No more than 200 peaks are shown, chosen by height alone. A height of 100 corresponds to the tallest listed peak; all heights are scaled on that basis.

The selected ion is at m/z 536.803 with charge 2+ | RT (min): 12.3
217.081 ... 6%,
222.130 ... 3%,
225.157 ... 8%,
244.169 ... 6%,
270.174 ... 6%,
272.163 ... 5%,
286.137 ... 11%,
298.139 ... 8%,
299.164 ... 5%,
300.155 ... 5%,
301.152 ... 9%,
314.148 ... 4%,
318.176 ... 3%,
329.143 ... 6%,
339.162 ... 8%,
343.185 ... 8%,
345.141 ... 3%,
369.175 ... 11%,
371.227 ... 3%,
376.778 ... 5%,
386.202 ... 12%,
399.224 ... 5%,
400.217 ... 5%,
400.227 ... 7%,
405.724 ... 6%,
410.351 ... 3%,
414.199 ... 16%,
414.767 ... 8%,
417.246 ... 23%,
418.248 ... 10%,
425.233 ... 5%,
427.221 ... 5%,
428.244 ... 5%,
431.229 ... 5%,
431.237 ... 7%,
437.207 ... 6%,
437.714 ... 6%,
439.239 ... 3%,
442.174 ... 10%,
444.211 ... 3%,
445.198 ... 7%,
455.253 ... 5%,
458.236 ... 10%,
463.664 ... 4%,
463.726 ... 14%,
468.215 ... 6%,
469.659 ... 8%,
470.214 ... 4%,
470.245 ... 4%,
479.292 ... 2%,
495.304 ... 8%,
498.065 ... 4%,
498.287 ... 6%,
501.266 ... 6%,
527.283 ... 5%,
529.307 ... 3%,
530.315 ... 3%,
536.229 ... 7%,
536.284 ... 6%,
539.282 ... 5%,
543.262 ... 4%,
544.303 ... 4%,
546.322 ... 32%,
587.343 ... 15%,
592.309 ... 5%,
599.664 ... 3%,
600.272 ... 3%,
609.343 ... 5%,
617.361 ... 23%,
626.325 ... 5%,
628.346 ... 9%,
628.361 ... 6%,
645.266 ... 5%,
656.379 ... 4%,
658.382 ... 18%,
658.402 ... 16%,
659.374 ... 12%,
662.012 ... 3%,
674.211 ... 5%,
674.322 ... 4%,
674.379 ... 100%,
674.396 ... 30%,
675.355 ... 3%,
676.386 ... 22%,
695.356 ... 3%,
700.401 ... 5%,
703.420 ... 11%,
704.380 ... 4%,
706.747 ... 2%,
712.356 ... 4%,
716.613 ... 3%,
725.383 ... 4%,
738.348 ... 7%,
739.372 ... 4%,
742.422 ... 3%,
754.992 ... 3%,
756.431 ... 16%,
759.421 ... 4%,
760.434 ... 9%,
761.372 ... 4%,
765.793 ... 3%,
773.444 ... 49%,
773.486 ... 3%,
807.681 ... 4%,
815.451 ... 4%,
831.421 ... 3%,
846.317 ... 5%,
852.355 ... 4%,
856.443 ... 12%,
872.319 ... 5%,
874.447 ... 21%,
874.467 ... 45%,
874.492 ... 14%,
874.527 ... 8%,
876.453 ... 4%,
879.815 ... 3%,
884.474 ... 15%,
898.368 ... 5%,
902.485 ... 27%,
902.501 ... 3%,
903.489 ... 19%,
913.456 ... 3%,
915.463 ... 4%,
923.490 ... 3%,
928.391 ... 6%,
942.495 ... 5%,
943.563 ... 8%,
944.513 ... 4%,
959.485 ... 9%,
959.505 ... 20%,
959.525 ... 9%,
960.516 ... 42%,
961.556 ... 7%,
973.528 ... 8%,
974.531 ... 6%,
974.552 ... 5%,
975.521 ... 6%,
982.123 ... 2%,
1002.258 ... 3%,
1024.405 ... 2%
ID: IGEVGAGQLTK
Chance of being right: 0.99
Competing matches: -
Formula: C46H81N13O16
Monoisotopic mass: 1071.5924 Da
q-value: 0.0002
Source protein: Oxidoreductase (CC_1574, Q9A7Z3)
Measured neutral mass: 1071.591 Da
Stretches of unproven order: G7-Q8, L9-K11
Fragment assignments:
ion	m/z
y5	546.32
y6	617.36
y7	674.38
y8	773.44
y9	902.49
y10	959.53
b3	300.16
b4	399.22
b6	527.28
b8	712.36
y7-18	656.38
y8-17	756.43
y9-18	884.47
y10-17	942.50
a3	272.16
a4	371.23
int(GEV)	286.14
int(GQLT)	400.22
y9 13C	903.49

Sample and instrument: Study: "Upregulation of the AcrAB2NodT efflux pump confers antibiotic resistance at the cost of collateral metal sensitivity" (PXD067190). The analysed material came from Caulobacter vibrioides. The study asks what physiological cost comes from constitutive upregulation of the AcrAB2NodT efflux pump in a Caulobacter vibrioides tipR deletion mutant, which is sensitive to copper and other transition metals. Whole-cell proteomes of exponential-phase cultures, treated with copper for one hour, were analysed by LC-MS/MS. Sample details: material: whole cells (total protein fraction). Digestion was done with trypsin. Analysis was carried out on timsTOF Pro.